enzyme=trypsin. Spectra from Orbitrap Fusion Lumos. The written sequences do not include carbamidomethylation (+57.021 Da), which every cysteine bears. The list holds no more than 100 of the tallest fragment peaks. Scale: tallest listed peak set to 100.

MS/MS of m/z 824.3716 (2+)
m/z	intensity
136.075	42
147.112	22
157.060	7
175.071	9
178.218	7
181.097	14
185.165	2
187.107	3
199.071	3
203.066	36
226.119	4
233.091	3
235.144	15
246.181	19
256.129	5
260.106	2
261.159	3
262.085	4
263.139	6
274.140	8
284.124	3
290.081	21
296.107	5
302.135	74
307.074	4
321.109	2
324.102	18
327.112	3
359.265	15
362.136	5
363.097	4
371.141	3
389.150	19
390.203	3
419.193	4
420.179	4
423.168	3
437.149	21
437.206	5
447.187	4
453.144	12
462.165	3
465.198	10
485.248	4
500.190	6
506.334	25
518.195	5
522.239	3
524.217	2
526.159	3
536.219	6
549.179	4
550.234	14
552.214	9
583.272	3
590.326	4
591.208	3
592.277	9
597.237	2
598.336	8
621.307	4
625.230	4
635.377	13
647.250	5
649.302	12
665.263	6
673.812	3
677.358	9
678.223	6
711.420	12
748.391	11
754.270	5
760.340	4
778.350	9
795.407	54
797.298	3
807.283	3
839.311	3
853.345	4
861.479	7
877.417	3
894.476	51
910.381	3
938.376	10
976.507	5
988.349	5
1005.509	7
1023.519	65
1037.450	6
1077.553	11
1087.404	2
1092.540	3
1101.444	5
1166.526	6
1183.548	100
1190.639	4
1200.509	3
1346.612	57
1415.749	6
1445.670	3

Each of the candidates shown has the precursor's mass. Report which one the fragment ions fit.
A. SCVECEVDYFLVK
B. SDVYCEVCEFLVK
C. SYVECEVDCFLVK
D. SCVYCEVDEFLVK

Option B, SDVYCEVCEFLVK.

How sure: very high
Marked peaks:
147.112	y(1)
246.181	y(2)
359.265	y(3)
506.334	y(4)
635.377	y(5)
795.407	y(6)
894.476	y(7)
1023.519	y(8)
1183.548	y(9)
592.277	y(9)++
1346.612	y(10)
673.812	y(10)++
1445.670	y(11)
203.066	b(2)
302.135	b(3)
465.198	b(4)
625.230	b(5)
754.270	b(6)
853.345	b(7)
1005.509	y(8)-H2O
1166.526	y(9)-NH3
583.272	y(9)-H2O++
284.124	b(3)-H2O
447.187	b(4)-H2O
175.071	a(2)
274.140	a(3)
437.206	a(4)
597.237	a(5)
235.144	int VY-CO
260.106	int VC
261.159	int FL
262.085	int CE-CO
263.139	int VY
290.081	int CE
296.107	int YC-CO
324.102	int YC
371.141	int CEV-H2O
389.150	int CEV
390.203	int EFL
423.168	int VYC
437.149	int CEF
453.144	int YCE
518.195	int EVCE
536.219	int VCEF
549.179	int CEVC
550.234	int CEFL
552.214	int VYCE
136.075	immonium Y